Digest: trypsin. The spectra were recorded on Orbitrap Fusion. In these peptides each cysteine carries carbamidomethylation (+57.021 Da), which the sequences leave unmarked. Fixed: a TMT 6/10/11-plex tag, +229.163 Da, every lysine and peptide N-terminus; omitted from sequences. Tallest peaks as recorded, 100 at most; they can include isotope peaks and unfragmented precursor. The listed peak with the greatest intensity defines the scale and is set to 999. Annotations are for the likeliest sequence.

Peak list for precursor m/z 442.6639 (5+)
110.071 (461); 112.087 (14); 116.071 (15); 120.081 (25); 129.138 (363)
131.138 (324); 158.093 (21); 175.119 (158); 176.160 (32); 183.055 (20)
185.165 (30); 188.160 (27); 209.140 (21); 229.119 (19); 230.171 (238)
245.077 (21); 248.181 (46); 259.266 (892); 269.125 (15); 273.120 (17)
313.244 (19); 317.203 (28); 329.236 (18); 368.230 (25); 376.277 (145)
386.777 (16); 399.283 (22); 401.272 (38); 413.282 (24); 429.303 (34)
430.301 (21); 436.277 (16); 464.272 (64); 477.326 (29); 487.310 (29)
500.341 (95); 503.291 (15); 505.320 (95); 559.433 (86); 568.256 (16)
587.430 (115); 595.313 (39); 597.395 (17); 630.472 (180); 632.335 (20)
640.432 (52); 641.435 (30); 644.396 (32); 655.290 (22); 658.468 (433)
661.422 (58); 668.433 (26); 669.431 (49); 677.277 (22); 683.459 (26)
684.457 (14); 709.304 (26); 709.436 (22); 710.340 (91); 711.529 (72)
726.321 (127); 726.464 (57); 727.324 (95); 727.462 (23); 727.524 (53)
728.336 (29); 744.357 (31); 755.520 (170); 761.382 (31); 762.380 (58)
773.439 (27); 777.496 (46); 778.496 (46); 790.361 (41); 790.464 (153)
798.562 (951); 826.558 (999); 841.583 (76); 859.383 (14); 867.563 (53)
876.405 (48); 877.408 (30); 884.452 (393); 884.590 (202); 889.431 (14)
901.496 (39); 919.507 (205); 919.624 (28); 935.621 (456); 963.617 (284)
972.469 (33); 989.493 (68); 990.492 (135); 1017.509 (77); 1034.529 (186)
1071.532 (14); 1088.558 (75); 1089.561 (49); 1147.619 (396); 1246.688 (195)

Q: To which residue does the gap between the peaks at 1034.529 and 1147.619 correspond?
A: The gap comes to 113.090. The residue that fits is leucine or isoleucine (L/I), residue mass 113.084.

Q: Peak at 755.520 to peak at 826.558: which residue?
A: Subtraction gives 71.038, which matches the residue mass of alanine (A) (71.037).

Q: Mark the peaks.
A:
ion	m/z
b4	826.558
a4	798.562
H immonium	110.071
a5	935.621
b2	658.468
y7	1147.619
tag reporter	129.138
tag reporter	131.138
b5	963.617
tag ion	230.171
y5	919.507
y8	1246.688
y6	1034.529
a2	630.472
b3	755.520
y4	790.464
y1	376.277
b1	587.430
y2	505.320
a1	559.433
y6-NH3	1017.509
y3	661.422
a3	727.524
y5-H2O	901.496
y3-NH3	644.396
y2-H2O	487.310
y4-NH3	773.439
int DE	245.077
int ID	229.119
R-NH3 immonium	112.087

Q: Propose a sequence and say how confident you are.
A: KAPAHVIDEEREK
How sure: 99%

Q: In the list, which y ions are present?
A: y1, y2, y3, y4, y5, y6, y7 and y8.

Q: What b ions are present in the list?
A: b1, b2, b3, b4 and b5.

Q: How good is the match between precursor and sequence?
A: Since the calculated m/z is 442.6640, the error works out to -0.2 ppm.